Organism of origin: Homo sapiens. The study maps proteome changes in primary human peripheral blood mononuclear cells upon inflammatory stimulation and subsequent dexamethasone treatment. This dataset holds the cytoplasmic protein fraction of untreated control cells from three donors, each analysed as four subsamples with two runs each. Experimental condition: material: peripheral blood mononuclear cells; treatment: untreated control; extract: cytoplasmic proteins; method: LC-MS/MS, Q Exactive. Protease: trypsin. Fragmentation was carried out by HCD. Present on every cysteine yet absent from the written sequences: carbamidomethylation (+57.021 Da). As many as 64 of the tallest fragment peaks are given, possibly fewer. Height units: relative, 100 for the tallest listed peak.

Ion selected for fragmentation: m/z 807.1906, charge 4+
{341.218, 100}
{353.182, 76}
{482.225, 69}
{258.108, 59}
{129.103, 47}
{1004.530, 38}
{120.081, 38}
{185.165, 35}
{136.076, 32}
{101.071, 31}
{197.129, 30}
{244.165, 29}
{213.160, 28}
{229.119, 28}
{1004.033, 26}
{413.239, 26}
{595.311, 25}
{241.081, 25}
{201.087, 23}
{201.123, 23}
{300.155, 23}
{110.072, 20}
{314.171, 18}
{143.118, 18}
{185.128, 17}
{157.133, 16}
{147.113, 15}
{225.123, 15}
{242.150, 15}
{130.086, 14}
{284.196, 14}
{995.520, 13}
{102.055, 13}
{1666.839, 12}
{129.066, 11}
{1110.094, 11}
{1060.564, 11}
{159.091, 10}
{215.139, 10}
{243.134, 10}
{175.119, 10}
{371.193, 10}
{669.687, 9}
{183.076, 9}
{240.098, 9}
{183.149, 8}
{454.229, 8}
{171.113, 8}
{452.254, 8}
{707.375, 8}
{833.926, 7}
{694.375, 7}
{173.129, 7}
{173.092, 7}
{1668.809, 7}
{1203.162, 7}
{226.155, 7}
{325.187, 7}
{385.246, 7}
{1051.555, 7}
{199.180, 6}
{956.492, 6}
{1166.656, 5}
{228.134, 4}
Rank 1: [-17.0265]-QIQELVEAIVLPMNHKEKFENLGIQPPK [fairly high, 90%]
Mods: cyclisation to pyroglutamate on the N-terminus
Theoretical neutral mass: 3224.7268 Da
Precursor error: +2.0 ppm
Intensity explained: 86%
Protein: 26S proteasome regulatory subunit 6A (PSMC3, P17980)
Residues: 194-221
Species: Homo sapiens
Peak identities: {"101.071": "Q immonium", "102.055": "E immonium", "110.072": "H immonium", "120.081": "F immonium", "129.103": "y1-H2O+", "130.086": "y1-NH3+", "147.113": "y1+", "157.133": "int. AI-CO", "171.113": "y3++", "173.092": "int. EA-CO", "183.076": "int. EA-H2O", "185.128": "int. AI", "185.165": "int. LV-CO", "197.129": "a2+", "201.087": "int. EA", "201.123": "int. VE-CO", "213.160": "int. LV", "215.139": "int. EL-CO", "225.123": "b2+", "226.155": "y2-H2O+", "228.134": "int. NL", "229.119": "int. VE", "240.098": "int. QE-H2O", "242.150": "int. IQ", "243.134": "int. EL", "244.165": "y2+", "258.108": "int. QE", "284.196": "int. AIV", "300.155": "int. VEA", "314.171": "int. EAI", "325.187": "a3+", "341.218": "y3+", "353.182": "b3+", "371.193": "int. IQE", "413.239": "int. LVEA", "452.254": "y4-NH3+", "454.229": "a4+", "482.225": "b4+", "595.311": "b5+", "669.687": "y17+++", "694.375": "b6+", "707.375": "y18+++", "995.520": "y17-NH3++", "1004.033": "y17++", "1004.530": "y17++ 13C", "1051.555": "y18-H2O++", "1060.564": "y18++", "1110.094": "y19++", "1166.656": "y20++"}